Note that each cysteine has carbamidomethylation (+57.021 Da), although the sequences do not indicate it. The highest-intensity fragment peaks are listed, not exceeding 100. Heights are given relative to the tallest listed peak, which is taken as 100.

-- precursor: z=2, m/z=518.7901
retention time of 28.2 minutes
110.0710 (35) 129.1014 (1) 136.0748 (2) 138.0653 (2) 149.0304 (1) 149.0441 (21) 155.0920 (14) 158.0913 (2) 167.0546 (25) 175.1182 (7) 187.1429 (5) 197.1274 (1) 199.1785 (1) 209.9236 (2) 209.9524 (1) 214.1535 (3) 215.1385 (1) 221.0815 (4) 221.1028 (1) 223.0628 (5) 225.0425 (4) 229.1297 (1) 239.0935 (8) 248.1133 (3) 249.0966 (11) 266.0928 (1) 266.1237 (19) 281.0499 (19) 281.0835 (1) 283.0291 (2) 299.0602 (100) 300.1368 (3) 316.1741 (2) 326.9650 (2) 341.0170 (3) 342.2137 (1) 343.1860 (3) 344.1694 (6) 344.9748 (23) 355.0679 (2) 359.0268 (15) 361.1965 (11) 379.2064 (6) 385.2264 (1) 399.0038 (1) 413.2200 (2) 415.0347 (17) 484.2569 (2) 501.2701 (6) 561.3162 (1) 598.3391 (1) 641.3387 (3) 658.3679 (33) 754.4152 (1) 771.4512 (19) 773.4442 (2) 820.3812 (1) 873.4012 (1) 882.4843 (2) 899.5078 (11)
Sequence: HQIPAMLAR - 0.99
Calculated mass: 1035.5648 Da
Precursor mass error: +0.8 ppm
Intensity explained: 35%
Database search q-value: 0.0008
Precursor neutral mass: 1035.566 Da
Order not fixed by the main ion series: A5-A8
Interpreted peaks:
175.12  y1
561.32  y5
658.37  y6
771.45  y7
899.51  y8
266.12  b2
379.21  b3
158.09  y1-NH3
229.13  y2-NH3
342.21  y3-NH3
641.34  y6-NH3
882.48  y8-NH3
248.11  b2-H2O
249.10  b2-NH3
361.20  b3-H2O
300.14  internal-PAM
413.22  internal-IPAM
484.26  internal-PAMLA
110.07  Imm-H

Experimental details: enzyme=trypsin. The mass spectrometer used for acquisition was Q Exactive HF-X.